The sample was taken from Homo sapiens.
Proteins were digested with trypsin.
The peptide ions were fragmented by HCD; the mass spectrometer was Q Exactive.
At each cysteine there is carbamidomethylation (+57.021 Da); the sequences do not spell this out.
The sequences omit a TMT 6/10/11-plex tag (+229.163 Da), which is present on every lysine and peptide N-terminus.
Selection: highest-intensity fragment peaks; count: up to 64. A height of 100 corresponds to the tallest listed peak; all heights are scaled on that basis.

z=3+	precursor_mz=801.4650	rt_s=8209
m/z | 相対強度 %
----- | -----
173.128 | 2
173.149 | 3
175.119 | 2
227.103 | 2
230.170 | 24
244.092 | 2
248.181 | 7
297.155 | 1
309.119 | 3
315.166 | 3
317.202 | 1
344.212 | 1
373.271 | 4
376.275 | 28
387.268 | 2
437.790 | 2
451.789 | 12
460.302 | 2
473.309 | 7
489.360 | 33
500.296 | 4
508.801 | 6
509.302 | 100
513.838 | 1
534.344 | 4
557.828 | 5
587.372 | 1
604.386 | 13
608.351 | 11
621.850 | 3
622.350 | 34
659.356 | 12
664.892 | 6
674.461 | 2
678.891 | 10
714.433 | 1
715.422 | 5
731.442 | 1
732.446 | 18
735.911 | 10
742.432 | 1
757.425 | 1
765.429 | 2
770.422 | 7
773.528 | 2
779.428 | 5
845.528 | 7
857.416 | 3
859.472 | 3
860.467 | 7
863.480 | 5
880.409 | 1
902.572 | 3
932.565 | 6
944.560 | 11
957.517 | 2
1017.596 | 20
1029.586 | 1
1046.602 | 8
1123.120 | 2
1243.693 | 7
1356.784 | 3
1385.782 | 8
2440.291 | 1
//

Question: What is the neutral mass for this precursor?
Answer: Applying (m/z − 1.00728) × 3 yields 2401.373 Da.

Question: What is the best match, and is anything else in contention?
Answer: SKVEDPEINSIQDIK [0.99]

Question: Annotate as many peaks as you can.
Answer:
- 376.28: y1
- 489.36: y2
- 604.39: y3
- 732.45: y4
- 845.53: y5
- 932.57: y6
- 1046.60: y7
- 1385.78: y10
- 317.20: b1
- 674.46: b2
- 773.53: b3
- 387.27: b3²⁺
- 902.57: b4
- 451.79: b4²⁺
- 1017.60: b5
- 509.30: b5²⁺
- 557.83: b6²⁺
- 1243.69: b7
- 622.35: b7²⁺
- 1356.78: b8
- 678.89: b8²⁺
- 735.91: b9²⁺
- 779.43: b10²⁺
- 957.52: b13²⁺
- 714.43: y4-H2O
- 715.42: y4-NH3
- 1029.59: y7-NH3
- 500.30: b5-H2O²⁺
- 770.42: b10-H2O²⁺
- 227.10: internal PE
- 244.09: internal QD
- 297.16: internal INS-H2O
- 315.17: internal INS
- 230.17: cleaved tag

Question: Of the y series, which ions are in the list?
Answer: y1, y2, y3, y4, y5, y6, y7 and y10.

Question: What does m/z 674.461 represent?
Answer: m/z 674.461 corresponds to b2, i.e. the first 2 residues (SK), charge 1+.

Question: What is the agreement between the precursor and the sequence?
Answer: The expected m/z is 801.4630, making the error +2.4 ppm.

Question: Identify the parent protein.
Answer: Protein RRP5 homolog (PDCD11, Q14690), residues 1308 to 1322.